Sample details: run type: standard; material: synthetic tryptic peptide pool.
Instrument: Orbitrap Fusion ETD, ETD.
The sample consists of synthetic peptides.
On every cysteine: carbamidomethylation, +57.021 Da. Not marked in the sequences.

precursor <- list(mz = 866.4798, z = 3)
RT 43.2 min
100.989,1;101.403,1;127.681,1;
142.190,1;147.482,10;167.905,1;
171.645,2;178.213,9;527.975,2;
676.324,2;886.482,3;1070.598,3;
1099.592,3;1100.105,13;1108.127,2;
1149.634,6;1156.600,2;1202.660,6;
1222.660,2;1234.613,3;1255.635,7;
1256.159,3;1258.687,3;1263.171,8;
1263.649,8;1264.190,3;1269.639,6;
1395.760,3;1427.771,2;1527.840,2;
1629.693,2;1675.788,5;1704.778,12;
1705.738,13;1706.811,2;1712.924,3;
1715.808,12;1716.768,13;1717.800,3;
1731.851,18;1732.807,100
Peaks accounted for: 1427.771 z14, 1712.924 z17, 1099.592 z22²⁺, 1222.660 z24²⁺, 886.482 c8, 1070.598 c10, 1156.600 c23²⁺
Ranking:
  HFVTISSPLATQIPQAVGAAYAAKR | 60%